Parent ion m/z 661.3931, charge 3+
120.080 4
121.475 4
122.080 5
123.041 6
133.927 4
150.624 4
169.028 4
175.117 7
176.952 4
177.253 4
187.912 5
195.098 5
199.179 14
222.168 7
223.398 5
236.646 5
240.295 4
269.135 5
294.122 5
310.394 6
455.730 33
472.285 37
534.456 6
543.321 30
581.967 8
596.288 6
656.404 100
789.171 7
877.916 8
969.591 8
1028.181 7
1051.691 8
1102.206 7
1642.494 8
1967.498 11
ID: LIGLSVLQSGASSIIAPSLR
Reliability: possible, 60%
Measured neutral mass: 1981.157 Da
Fragment annotation: 175.117: y1, 199.179: a2, 236.646: y4^2, 472.285: y4, 543.321: y5, 656.404: y6

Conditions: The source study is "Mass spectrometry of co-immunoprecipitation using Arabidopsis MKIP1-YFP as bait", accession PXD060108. Taxonomy: Arabidopsis thaliana. Sample conditions: strain: Col-0; extract: anti-YFP co-immunoprecipitate. Enzymatic digestion was performed using trypsin. Instrument of acquisition: Q Exactive. Fragment m/z values are singly charged equivalents where a charge could be assigned, and as recorded otherwise.